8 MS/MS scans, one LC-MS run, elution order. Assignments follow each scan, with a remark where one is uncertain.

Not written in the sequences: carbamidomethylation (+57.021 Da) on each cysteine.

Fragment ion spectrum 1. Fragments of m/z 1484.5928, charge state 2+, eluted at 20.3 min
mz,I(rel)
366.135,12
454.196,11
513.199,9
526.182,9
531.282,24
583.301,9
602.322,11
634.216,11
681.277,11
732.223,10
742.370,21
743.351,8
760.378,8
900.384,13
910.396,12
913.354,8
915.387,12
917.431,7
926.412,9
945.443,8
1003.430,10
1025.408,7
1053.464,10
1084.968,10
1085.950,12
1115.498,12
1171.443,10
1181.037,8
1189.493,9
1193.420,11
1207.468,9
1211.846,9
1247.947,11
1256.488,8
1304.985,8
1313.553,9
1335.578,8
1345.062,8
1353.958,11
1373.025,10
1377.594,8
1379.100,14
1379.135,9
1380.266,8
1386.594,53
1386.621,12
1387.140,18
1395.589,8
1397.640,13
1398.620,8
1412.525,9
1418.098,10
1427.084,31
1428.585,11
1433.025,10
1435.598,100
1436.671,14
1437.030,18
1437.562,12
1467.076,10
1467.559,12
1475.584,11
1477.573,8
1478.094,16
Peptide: LVEDERS(ph)DREETESS(ph)EGEEAAAGGGAK
Est. probability: 40%
Close rivals: LVEDERS(ph)DREETES(ph)SEGEEAAAGGGAK, probability 35%; LVEDERSDREETES(ph)S(ph)EGEEAAAGGGAK, probability 5%
Labelled peaks under the best match: 531.282: y7 | 602.322: y8 | 917.431: y11 | 1256.488: y23^2 | 742.370: b6 | 1115.498: y13-H3PO4 | 1412.525: y15-NH3 | 1207.468: y23-H3PO4^2 | 1247.947: y23-NH3^2 | 1304.985: y24-H2O^2 | 926.412: b8-H3PO4 | 1435.598: precursor-H3PO4^2 | 1475.584: precursor-H2O^2

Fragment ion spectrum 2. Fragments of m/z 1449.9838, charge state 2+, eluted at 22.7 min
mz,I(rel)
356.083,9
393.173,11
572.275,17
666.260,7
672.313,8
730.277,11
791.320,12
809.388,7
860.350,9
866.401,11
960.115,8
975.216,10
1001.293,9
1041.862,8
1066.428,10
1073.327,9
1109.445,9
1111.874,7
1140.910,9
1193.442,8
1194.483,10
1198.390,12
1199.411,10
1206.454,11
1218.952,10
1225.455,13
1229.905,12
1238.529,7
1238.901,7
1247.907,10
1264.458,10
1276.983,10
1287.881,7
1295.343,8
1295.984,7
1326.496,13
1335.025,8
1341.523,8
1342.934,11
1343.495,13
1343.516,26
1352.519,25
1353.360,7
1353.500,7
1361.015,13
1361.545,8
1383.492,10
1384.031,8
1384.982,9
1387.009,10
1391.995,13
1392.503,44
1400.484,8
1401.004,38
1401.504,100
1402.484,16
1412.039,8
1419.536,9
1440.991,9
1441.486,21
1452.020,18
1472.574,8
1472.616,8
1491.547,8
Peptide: AFGESST(ph)ES(ph)DEEEEEGCGHTHCVR
Est. probability: 30%
Close rivals: AFGESS(ph)TES(ph)DEEEEEGCGHTHCVR, probability 25%; AFGES(ph)STES(ph)DEEEEEGCGHTHCVR, probability 25%; AFGES(ph)S(ph)TESDEEEEEGCGHTHCVR, probability 5%
Labelled peaks under the best match: 672.313: y5 | 809.388: y6 | 866.401: y7 | 1341.523: y11 | 1247.907: y20^2 | 1066.428: y9-NH3 | 1194.483: y10-H2O | 1111.874: y18-H3PO4^2 | 1238.901: y20-H2O^2 | 791.320: b8-H3PO4 | 1073.327: b10-H3PO4 | 1401.004: precursor-H3PO4^2 | 1440.991: precursor-H2O^2 | 1441.486: precursor-NH3^2 | 356.083: SST(ph) internal | 1401.504: precursor-H3PO4^2 M+1

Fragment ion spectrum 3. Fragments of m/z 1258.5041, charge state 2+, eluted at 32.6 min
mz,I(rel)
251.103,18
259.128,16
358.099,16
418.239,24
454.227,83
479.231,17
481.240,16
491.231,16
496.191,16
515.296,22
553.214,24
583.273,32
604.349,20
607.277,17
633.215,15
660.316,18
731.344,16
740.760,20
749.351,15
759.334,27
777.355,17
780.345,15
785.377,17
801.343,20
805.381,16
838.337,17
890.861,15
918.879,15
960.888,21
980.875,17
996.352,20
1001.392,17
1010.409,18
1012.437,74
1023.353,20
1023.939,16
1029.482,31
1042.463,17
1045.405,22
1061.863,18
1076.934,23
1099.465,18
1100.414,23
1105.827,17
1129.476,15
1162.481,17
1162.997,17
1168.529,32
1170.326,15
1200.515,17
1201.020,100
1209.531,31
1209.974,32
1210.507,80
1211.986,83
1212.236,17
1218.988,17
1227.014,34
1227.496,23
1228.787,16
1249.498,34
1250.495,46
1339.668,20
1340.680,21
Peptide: SYIGSNHS(ph)SLGSM(ox)SPSNMEGYSK
Est. probability: 40%
Close rivals: SYIGSNHSS(ph)LGSM(ox)SPSNMEGYSK, probability 30%; SYIGSNHSSLGS(ph)M(ox)SPSNMEGYSK, probability 15%
Labelled peaks under the best match: 454.227: y4 | 583.273: y5 | 1012.437: y9 | 1099.465: y10 | 1076.934: y20^2 | 251.103: b2 | 759.334: b7 | 996.352: b9-NH3 | 731.344: a7 | 1209.531: precursor-H3PO4^2 | 1249.498: precursor-H2O^2

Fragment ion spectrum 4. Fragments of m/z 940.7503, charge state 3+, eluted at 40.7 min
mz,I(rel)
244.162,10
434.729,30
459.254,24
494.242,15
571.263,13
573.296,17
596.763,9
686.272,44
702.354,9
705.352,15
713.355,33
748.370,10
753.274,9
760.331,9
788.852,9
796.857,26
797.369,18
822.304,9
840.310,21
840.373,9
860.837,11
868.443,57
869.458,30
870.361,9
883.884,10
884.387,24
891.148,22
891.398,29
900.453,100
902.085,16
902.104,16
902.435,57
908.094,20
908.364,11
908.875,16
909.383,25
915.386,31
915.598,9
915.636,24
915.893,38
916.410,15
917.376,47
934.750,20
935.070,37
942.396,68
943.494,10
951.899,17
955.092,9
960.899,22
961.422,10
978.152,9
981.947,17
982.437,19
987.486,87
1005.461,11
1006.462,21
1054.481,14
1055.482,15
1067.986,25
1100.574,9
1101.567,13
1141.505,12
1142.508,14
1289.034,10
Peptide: SHSESASPSALSSS(ph)PNNLSPTGWSQPK
Est. probability: 80%
Close rivals: SHSESASPSALSS(ph)SPNNLSPTGWSQPK, probability 10%
Labelled peaks under the best match: 244.162: y2 | 459.254: y4 | 702.354: y6 | 900.453: y8 | 987.486: y9 | 494.242: y9^2 | 1100.574: y10 | 713.355: y13^2 | 796.857: y14^2 | 840.373: y15^2 | 883.884: y16^2 | 1067.986: y20^2 | 686.272: b7 | 870.361: b9 | 1054.481: b11 | 1141.505: b12 | 571.263: b12^2 | 860.837: b17^2 | 917.376: b18^2 | 960.899: b19^2 | 1289.034: b25^2 | 908.364: b18-H2O^2 | 908.875: b18-NH3^2 | 951.899: b19-H2O^2 | 908.094: precursor-H3PO4^3 | 934.750: precursor-H2O^3 | 935.070: precursor-NH3^3 | 909.383: b18-NH3^2 M+1 | 1055.482: b11 M+1 | 1142.508: b12 M+1

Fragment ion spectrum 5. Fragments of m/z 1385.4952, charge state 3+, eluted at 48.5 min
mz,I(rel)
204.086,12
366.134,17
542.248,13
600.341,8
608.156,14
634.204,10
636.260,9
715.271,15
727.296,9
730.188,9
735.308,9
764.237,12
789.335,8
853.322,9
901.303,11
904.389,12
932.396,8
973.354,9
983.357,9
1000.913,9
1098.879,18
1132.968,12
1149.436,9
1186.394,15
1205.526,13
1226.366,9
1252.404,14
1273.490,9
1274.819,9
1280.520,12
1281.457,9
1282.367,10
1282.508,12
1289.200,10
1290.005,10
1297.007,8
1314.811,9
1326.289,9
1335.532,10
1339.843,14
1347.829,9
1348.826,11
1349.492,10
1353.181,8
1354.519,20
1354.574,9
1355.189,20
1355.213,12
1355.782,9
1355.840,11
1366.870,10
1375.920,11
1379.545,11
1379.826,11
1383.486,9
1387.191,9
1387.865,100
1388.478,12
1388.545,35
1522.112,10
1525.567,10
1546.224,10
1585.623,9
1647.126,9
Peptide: EDEDGM(ox)ANEDELDNTYTGS(ph)GDEDALS(ph)EEDDELGEAAK
Est. probability: 35%
Close rivals: EDEDGM(ox)ANEDELDNTYT(ph)GSGDEDALS(ph)EEDDELGEAAK, probability 5%; EDEDGM(ox)ANEDELDNT(ph)YTGSGDEDALS(ph)EEDDELGEAAK, probability 5%; EDEDGM(ox)ANEDELDNTY(ph)TGSGDEDALS(ph)EEDDELGEAAK, probability 5%
Labelled peaks under the best match: 1205.526: y11 | 1098.879: y20^2 | 1149.436: y21^2 | 1281.457: y23^2 | 764.237: b7 | 1354.519: y12-H2O | 1525.567: y28-H3PO4^2 | 1647.126: y30-H3PO4^2 | 1379.826: precursor-NH3^3

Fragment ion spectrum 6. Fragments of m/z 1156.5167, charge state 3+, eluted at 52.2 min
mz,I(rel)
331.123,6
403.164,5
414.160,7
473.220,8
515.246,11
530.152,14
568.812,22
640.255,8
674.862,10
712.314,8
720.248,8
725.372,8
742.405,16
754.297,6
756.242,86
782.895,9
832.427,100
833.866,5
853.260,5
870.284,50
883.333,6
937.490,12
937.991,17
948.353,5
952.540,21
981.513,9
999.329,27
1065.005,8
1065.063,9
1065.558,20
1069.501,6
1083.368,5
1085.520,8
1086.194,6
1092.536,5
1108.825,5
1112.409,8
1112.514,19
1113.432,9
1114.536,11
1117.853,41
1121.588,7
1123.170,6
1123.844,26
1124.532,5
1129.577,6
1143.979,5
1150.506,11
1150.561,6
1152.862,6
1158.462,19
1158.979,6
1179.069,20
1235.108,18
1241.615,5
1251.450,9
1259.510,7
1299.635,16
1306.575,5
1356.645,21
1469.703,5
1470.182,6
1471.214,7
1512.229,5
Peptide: KSPSDVKPLPSPDTDVPLSS(ph)VEIENPETS(ph)DQ
Est. probability: 45%
Close rivals: KSPSDVKPLPSPDTDVPLS(ph)SVEIENPETS(ph)DQ, probability 40%; KSPSDVKPLPSPDTDVPLSS(ph)VEIENPET(ph)SDQ, probability 5%; KSPSDVKPLPSPDTDVPLS(ph)SVEIENPET(ph)SDQ, probability 5%
Labelled peaks under the best match: 530.152: y4 | 756.242: y6 | 870.284: y7 | 999.329: y8 | 1112.409: y9 | 515.246: b5 | 742.405: b7 | 952.540: b9 | 568.812: b11^2 | 674.862: b13^2 | 725.372: b14^2 | 782.895: b15^2 | 832.427: b16^2 | 937.490: b18^2 | 1235.108: b23^2 | 1299.635: b24^2 | 1356.645: b25^2 | 1469.703: b27^2 | 331.123: y3-H3PO4 | 853.260: y7-NH3 | 1065.063: b21-H3PO4^2 | 1129.577: b22-H3PO4^2 | 1471.214: b28-H3PO4^2 | 1123.844: precursor-H3PO4^3 | 1150.506: precursor-H2O^3 | 937.991: b18^2 M+1 | 1065.558: b21-H3PO4^2 M+1

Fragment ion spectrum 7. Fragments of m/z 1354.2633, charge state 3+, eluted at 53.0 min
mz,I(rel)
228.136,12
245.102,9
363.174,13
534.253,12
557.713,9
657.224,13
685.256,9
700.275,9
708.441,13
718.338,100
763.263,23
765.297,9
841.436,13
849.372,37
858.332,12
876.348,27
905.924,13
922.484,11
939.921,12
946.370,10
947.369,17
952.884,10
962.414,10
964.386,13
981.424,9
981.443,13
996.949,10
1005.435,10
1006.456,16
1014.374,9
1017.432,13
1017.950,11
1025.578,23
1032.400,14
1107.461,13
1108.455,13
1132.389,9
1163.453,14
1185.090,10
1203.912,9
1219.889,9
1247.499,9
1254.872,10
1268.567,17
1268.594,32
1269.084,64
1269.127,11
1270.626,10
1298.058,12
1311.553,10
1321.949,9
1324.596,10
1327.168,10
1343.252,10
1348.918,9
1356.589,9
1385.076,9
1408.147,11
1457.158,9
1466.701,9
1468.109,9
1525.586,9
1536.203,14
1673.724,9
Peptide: NQM(ox)GDSNISS(ph)PGLQPSTQLSNLGSTETLEEMPSGSQDK
Est. probability: 50%
Close rivals: NQM(ox)GDSNIS(ph)SPGLQPSTQLSNLGSTETLEEMPSGSQDK, probability 5%
Labelled peaks under the best match: 534.253: y5 | 718.338: y7 | 849.372: y8 | 1107.461: y10 | 1005.435: y19^2 | 1268.594: y24^2 | 763.263: b7 | 876.348: b8 | 1525.586: b14 | 996.949: y19-NH3^2 | 858.332: b8-H2O | 946.370: b9-NH3 | 1032.400: b10-H3PO4 | 1108.455: y10 M+1

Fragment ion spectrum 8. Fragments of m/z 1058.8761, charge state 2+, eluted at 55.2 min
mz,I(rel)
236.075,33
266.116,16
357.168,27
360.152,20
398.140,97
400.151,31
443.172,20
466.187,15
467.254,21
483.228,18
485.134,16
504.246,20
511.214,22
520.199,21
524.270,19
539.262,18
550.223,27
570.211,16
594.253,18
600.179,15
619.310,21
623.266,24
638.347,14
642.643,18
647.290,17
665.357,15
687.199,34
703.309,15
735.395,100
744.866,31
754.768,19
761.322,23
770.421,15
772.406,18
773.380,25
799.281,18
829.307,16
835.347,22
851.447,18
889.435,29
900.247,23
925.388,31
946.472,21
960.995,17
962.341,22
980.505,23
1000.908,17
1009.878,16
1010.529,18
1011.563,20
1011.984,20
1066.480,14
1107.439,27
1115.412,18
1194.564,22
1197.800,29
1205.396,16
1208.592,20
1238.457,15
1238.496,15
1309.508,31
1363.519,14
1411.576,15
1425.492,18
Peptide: M(ox)SYLTAMGADYLS(ph)CDS(ph)R
Est. probability: 70%
Close rivals: MSYLTAM(ox)GADYLS(ph)CDS(ph)R, probability 10%
Labelled peaks under the best match: 398.140: b3 | 511.214: b4 | 799.281: y6-H3PO4 | 962.341: y7-H3PO4 | 754.768: y13-H3PO4^2 | 594.253: b5-H2O | 619.310: b6-CH4SO | 483.228: a4 | 1009.878: precursor-H3PO4^2

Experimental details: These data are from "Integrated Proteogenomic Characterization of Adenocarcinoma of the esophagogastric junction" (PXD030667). Sample source (organism): Homo sapiens. Proteogenomic study of adenocarcinoma of the esophagogastric junction (AEG), profiling the proteome and phosphoproteome of tumor tissues and paired normal adjacent tissues from 103 untreated patients. Tumor versus normal differences and proteomic subtypes of tumors were examined. Tissue ground in liquid nitrogen, Triton X-100 lysis, TCA precipitation, trypsin digestion; IMAC phosphopeptide enrichment for phosphoproteome; nanoElute nanoLC on 25 cm C18 column, timsTOF Pro in PASEF mode. Digestion protease: trypsin.